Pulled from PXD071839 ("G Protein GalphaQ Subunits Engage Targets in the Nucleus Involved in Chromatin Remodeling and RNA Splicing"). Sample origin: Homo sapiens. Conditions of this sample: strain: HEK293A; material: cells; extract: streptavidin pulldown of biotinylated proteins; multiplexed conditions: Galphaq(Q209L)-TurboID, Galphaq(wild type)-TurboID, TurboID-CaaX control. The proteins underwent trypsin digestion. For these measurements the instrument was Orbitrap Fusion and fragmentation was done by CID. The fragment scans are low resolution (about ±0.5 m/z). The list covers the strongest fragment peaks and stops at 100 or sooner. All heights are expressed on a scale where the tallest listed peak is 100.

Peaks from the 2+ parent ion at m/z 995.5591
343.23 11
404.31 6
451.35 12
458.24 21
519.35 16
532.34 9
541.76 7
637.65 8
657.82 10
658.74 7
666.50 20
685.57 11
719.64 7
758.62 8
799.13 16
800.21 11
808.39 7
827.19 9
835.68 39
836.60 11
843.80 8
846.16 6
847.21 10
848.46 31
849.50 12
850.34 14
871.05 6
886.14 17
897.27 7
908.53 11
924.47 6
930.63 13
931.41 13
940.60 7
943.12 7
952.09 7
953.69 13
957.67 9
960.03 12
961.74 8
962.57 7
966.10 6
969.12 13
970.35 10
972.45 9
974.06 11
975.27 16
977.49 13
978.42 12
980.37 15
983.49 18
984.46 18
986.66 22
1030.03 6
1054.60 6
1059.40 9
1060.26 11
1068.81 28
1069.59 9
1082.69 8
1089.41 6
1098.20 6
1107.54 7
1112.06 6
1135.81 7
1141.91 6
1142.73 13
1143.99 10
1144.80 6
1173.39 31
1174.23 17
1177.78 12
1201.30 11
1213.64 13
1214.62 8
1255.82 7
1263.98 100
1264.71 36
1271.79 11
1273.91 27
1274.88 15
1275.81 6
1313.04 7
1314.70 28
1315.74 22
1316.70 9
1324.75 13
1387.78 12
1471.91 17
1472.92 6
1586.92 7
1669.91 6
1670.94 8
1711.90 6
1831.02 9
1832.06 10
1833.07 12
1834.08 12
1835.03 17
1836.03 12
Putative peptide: [+304.2071]-VDSLEFSLESQK[+304.2071], probable
Mods: a TMTpro tag on the N-terminus and a TMTpro tag on K12
Molecular formula: C76[13C]14H146N16[15N]4O29
Calculated monoisotopic mass: 1989.0916 Da
Precursor mass error: +6.1 ppm
Bond coverage: 7 of 11
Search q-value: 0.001
Protein's organism: Homo sapiens
Peak annotations: 451.35 -> y1+, 666.50 -> y3+, 908.53 -> y5+, 1142.73 -> y7+, 1271.79 -> y8+, 1471.91 -> y10+, 1586.92 -> y11+, 404.31 -> b1+, 519.35 -> b2+, 719.64 -> b4+, 848.46 -> b5+, 1082.69 -> b7+, 1324.75 -> b9+, 1177.78 -> b8-H2O+, 1054.60 -> a7+, 977.49 -> b6-H2O+ or y6-H2O+, 986.66 -> parent-H2O++, 849.50 -> b5+ M+1, 1472.92 -> y10+ M+1